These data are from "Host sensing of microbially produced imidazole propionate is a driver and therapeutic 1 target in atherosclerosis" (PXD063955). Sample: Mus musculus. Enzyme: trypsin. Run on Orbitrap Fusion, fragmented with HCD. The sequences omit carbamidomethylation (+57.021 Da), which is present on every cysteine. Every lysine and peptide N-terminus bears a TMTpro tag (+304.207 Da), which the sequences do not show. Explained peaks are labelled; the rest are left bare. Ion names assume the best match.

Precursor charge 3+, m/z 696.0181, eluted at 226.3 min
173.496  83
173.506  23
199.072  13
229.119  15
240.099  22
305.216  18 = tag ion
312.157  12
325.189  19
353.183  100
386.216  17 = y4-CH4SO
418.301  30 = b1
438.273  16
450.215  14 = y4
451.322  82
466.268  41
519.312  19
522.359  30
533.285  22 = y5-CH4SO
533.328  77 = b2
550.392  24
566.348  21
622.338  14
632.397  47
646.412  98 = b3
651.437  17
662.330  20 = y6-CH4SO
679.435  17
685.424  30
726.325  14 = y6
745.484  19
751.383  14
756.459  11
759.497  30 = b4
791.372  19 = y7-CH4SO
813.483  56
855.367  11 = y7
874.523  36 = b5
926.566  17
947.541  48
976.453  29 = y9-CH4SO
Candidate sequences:
1. LDILDTAGQEEFGAM[Oxidation]R 99%
Mass error: -2.3 ppm
Intensity explained: 35%
Bonds covered: 8 of 15
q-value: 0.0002
Order not shown by the fragments: T6-Q9, E11-F12, G13-R16